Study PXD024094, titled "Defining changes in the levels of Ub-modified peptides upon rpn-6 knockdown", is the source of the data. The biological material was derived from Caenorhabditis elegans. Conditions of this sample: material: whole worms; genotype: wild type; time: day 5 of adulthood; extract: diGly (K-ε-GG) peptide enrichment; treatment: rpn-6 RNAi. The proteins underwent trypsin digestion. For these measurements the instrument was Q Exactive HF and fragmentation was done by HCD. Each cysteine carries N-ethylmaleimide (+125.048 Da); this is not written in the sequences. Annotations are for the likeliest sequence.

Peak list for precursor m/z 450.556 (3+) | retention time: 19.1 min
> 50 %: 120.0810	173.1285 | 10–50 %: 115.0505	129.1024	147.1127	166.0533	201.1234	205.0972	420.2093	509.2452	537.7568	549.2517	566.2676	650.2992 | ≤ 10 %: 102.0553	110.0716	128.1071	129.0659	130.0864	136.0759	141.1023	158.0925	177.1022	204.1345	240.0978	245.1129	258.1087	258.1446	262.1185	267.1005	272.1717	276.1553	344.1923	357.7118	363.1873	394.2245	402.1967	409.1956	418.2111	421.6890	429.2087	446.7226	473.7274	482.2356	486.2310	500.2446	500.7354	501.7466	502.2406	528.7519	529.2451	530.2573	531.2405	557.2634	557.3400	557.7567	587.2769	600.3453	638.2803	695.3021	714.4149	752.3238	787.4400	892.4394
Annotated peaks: y1 147.1127, y2 276.1553, y3 363.1873, y4 420.2093, y5 549.2517, y6 650.2992, y7 892.4394, y7^2 446.7226, b2 201.1234, b9^2 537.7568, y1-H2O 129.1024, y1-NH3 130.0864, y2-H2O 258.1446, y4-H2O 402.1967, y5-H2O 531.2405, y8-H2O^2 501.7466, y8-NH3^2 502.2406, y9-H2O^2 566.2676, b9-H2O^2 528.7519, b9-NH3^2 529.2451, a2 173.1285, internal EQ-H2O 240.0978, internal EQ 258.1087, internal K(gg)T 344.1923, internal EQK(gg)-H2O 482.2356, internal EQK(gg) 500.2446, internal K(gg)TEG 530.2573, imm. E 102.0553
Putative IDs:
1. SIEQK(gg)TEGSEK [confident]
PTMs: a diglycine remnant of ubiquitin on K5
Elemental formula: C54H92N16O24
Calculated monoisotopic mass: 1348.6470 Da
Share of listed intensity explained: 55%
Bond coverage: 8 of 10
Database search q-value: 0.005
Precursor neutral mass: 1348.646 Da
Specificity: one end was not made by the enzyme
Residues the ladder does not order: S1-I2, E3-Q4